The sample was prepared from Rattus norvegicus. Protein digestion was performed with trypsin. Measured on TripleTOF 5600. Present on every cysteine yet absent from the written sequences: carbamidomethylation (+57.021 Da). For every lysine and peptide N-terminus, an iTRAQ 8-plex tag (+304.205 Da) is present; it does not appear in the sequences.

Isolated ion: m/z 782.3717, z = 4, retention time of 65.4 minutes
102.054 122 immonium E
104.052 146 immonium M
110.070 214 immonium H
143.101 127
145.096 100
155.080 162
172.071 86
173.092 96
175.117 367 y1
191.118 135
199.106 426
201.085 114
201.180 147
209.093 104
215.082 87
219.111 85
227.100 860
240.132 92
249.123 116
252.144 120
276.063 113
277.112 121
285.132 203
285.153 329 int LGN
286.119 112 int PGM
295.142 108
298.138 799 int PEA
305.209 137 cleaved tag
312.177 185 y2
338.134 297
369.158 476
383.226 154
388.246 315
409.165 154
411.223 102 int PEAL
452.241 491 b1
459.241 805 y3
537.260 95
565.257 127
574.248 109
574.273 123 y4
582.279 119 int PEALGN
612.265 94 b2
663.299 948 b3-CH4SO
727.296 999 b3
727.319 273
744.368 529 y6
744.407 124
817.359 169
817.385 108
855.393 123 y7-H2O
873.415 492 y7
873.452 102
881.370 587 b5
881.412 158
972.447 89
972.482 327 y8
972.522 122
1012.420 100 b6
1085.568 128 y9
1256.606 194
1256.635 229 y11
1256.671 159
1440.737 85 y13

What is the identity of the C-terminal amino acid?
R, arginine.

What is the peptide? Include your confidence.
1. M(ox)CDPGMTAFEPEALGNLVEGLDFHR, near certain

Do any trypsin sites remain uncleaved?
No missed sites.

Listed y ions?
y1, y2, y3, y4, y6, y7, y8, y9, y11 and y13.

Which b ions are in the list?
b1, b2, b3, b5 and b6.